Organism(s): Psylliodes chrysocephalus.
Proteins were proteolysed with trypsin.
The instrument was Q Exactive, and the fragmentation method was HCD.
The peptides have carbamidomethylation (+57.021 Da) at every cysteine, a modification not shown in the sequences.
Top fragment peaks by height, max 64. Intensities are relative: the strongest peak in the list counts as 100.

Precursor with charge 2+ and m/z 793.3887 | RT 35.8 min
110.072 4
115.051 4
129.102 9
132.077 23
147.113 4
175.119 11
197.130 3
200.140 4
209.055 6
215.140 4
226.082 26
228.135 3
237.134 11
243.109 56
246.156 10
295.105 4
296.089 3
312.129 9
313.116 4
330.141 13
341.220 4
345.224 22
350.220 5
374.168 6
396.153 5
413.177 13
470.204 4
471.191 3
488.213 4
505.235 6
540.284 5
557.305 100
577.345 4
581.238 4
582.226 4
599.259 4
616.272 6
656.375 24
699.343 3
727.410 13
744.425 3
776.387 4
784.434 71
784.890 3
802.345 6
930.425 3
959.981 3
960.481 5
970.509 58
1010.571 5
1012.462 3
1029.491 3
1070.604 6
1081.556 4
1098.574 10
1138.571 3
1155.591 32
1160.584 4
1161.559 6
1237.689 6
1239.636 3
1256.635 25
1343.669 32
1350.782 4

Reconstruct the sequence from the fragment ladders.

Precursor (2+) at m/z 793.3887: neutral mass 1584.763 Da.

Reading the y ions from the C-terminus, with water plus a proton (19.018) as the start:
y1 175.119: +156.101 = R
y2 246.156: +71.037 = A
y3 345.224: +99.068 = V
y5 557.305: +212.081 = a gap that may be D + P (this step gives no order)
y6 656.375: +99.070 = V
y7 727.410: +71.035 = A
y8 784.434: +57.024 = G
y9 970.509: +186.075 = W
y10 1098.574: +128.065 = Q
y11 1155.591: +57.017 = G
y12 1256.635: +101.044 = T
y13 1343.669: +87.034 = S
Remainder from the last y ion to MH+: 242.10 = a gap that may be N + Q (this step gives no order)

Start at 1.007 (a proton) and follow the b series from the N-terminus:
b2 243.109: +242.102 = a gap that may be N + Q (this step gives no order)
b3 330.141: +87.032 = S
b5 488.213: +158.072 = a gap that may be A + S, or G + T (this step gives no order)
b6 616.272: +128.059 = Q
b7 802.345: +186.073 = W

So far the sequence reads (242.102 Da)STGQWGAV(212.081 Da)VAR, with masses in place of the unread parts.

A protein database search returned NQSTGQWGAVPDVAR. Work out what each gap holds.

242.102 Da is NQ, whose residues add up to 242.102.
212.081 Da is PD, whose residues add up to 212.080.
Calculated mass 1584.764 Da; observed 1584.763 Da.

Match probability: 99%
Peak assignments:
175.119 y1
197.130 int. VP
226.082 b2-NH3
228.135 int. GAV
243.109 b2
246.156 y2
312.129 b3-H2O
313.116 b3-NH3
330.141 b3
345.224 y3
374.168 int. QSTG
413.177 b4-H2O
470.204 b5-H2O
488.213 b5
540.284 y5-NH3
557.305 y5
616.272 b6
656.375 y6
727.410 y7
784.434 y8
802.345 b7
970.509 y9
1081.556 y10-NH3
1098.574 y10
1138.571 y11-NH3
1155.591 y11
1256.635 y12
1343.669 y13